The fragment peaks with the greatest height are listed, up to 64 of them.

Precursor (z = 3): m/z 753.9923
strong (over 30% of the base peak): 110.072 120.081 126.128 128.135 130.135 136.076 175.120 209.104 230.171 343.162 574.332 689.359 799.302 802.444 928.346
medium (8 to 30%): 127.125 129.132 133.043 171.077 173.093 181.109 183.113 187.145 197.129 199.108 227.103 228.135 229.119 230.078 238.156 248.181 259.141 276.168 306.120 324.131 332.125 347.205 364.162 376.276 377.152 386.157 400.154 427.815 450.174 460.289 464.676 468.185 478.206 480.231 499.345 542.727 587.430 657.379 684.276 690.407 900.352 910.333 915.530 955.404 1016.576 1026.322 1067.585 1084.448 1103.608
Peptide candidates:
  HADGSFS(ph)DEMSTILDNLATR (confidence 85%)
  HADGS(ph)FSDEMSTILDNLATR (confidence 10%)
PTMs: phosphorylation on S7 | Molecular formula: C90H143N26O38PS | Monoisotopic mass: 2258.9515 Da | Intensity explained: 61% | Bonds covered: 14 of 19 | Protein match: Pro-glucagon (Gcg, P55095) | Protein positions: 146-165 | Taxon: Mus musculus
Peak labels for the leading candidate: 110.072 = immonium H | 120.081 = immonium F | 173.093 = int AT | 175.120 = y1+ | 181.109 = a2+ | 209.104 = b2+ | 228.135 = int NL | 229.119 = int LD | 230.078 = int DN | 259.141 = y2-NH3+ | 276.168 = y2+ | 306.120 = b3-H2O+ | 324.131 = b3+ | 343.162 = int LDN | 347.205 = y3+ | 400.154 = b8-H3PO4++ | 450.174 = b5-H2O+ | 460.289 = y4+ | 464.676 = b9-H3PO4++ | 468.185 = b5+ | 574.332 = y5+ | 684.276 = b7-H3PO4+ | 689.359 = y6+ | 799.302 = b8-H3PO4+ | 802.444 = y7+ | 915.530 = y8+ | 928.346 = b9-H3PO4+ | 1016.576 = y9+ | 1026.322 = b9+ | 1103.608 = y10+

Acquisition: The sample comes from Mus musculus. Experimental condition: strain: C57BL/6J; material: pancreatic islets.